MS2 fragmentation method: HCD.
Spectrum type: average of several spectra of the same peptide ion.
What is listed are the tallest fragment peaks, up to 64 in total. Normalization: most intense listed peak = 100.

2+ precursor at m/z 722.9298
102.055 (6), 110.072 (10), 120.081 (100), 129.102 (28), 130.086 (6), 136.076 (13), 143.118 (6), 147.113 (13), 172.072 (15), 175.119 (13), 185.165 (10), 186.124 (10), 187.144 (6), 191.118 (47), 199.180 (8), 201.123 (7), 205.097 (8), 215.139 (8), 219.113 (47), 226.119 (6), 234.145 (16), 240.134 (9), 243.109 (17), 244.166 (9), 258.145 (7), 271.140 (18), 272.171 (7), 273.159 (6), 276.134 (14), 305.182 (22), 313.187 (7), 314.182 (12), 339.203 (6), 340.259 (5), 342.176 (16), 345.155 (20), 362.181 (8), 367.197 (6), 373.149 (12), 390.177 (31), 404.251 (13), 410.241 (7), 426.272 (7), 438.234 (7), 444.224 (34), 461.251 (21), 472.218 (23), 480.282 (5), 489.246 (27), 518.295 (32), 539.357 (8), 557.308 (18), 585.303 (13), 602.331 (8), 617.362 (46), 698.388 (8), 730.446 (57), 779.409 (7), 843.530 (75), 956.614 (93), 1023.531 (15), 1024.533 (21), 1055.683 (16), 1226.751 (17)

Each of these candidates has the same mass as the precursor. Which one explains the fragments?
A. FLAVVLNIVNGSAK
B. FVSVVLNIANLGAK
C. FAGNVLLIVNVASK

Option C: FAGNVLLIVNVASK.

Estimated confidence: very strong
Fragment ions: imm F = 120.081, y1-18 = 129.102, y1-17 = 130.086, y1 = 147.113, internal GN = 172.072, a2 = 191.118, b2 = 219.113, y2 = 234.145, internal VAS-18 = 240.134, internal AGN = 243.109, internal VAS = 258.145, internal GNV = 271.140, b3 = 276.134, y3 = 305.182, internal VNV = 313.187, internal LLI = 340.259, internal AGNV = 342.176, a4 = 362.181, b4-17 = 373.149, b4 = 390.177, y4 = 404.251, internal IVNV = 426.272, a5 = 461.251, b5-17 = 472.218, b5 = 489.246, y5 = 518.295, b6-17 = 585.303, b6 = 602.331, y6 = 617.362, b7-17 = 698.388, y7 = 730.446, y8 = 843.530, y9 = 956.614, y10 = 1055.683, y12 = 1226.751